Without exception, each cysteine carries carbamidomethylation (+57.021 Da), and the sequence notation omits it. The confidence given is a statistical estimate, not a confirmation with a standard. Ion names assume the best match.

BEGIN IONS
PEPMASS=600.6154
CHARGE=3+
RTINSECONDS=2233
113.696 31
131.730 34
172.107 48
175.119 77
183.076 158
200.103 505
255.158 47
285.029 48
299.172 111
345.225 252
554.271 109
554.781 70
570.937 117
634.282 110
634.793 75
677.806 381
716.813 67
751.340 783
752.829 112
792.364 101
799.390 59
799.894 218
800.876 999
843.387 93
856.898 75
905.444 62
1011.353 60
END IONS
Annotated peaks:
800.876  y13(2+)
751.340  y12(2+)
200.103  b2
677.806  y11(2+)
345.225  y3
183.076  b2-NH3
299.172  b3
634.282  y10(2+)
554.271  y9(2+)
792.364  y13-NH3(2+)
843.387  b8-H2O
175.119  y1
172.107  a2
Candidate peptides:
#1 AQVFSCPACRYDLGR, 0.99
Elemental formula: C76H118N24O23S2
Precursor mass error: +0.0 ppm
Explained intensity: 78%
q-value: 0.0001
Taxon: Homo sapiens
Order taken from the database: A1-Q2, P7-D12, L13-G14

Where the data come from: The specimen is from Homo sapiens. Proteins were subjected to digestion with trypsin. Acquisition details: instrument Orbitrap Eclipse, fragmentation HCD.